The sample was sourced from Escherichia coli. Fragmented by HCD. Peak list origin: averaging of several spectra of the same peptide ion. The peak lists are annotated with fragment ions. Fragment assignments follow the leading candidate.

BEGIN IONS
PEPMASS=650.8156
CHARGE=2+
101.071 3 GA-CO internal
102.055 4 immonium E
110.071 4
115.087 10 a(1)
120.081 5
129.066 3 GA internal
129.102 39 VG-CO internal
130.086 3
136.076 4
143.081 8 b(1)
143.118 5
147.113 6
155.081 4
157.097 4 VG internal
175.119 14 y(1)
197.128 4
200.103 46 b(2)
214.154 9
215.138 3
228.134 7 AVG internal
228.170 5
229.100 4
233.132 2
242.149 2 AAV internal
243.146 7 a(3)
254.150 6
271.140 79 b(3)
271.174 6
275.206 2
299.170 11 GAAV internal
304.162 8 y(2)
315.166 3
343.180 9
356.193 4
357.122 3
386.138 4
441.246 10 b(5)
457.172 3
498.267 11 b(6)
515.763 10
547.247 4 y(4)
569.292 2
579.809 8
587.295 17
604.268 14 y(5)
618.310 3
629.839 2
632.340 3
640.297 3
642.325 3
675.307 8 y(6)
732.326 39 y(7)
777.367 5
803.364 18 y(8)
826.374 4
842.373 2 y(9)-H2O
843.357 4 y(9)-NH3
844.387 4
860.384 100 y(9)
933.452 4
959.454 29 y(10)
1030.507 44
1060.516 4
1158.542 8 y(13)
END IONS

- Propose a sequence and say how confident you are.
  [Carbamyl]-VGAAVGAGAGNEER [secure, 99%]

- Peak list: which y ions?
  y1, y2, y4, y5, y6, y7, y8, y9, y10 and y13.

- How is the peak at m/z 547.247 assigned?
  The peak at m/z 547.247 comes from y(4), that is, the last 4 residues (NEER), charge 1+.

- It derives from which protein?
  Inosine-5'-monophosphate dehydrogenase (guaB, P0ADG7), residues 220 to 233.

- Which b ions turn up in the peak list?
  b1, b2, b3, b5 and b6.